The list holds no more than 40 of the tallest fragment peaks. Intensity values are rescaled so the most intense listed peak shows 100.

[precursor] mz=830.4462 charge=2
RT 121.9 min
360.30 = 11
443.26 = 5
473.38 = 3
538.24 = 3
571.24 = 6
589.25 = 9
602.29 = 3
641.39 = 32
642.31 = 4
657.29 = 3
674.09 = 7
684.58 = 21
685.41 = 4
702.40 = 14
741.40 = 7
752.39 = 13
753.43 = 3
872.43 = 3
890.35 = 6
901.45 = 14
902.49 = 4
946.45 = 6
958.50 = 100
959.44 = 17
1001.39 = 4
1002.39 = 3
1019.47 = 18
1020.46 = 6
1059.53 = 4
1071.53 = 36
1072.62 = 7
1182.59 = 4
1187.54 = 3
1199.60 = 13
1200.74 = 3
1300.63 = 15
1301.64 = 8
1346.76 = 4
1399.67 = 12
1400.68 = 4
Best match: ELAFQIGMEPAIVNK
Estimated probability: 99%
Modified residues: none
Elemental formula: C75H122N18O22S
Precursor error: +4.6 ppm
Explained intensity: 86%
Cleavages seen: 10 of 14
Order taken from the database: E1-A3, P10-A11, N14-K15
Annotation: y3 +VNK (360.30); y4 +I (473.38); y6 +PA (641.39); y8 +ME (901.45); y9 +G (958.50); y10 +I (1071.53); y11 +Q (1199.60); y12 +F (1346.76); b5 (589.25); b6 +I (702.40); b8 +GM (890.35); b9 +E (1019.47); b11 +PA (1187.54); b12 +I (1300.63); b13 +V (1399.67); y7-H2O (752.39); y11-NH3 (1182.59); b4-H2O (443.26); b5-H2O (571.24); b7-H2O (741.40); b8-H2O (872.43); b9-H2O (1001.39); y6 isotope (642.31); y8 isotope (902.49); y9 isotope (959.44); b9 isotope (1020.46); y10 isotope (1072.62); y11 isotope (1200.74); b12 isotope (1301.64)

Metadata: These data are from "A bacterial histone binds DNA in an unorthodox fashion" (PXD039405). Digest: trypsin. Frag. method: CID. Fragments were measured at unit resolution, so match them within 0.5 m/z.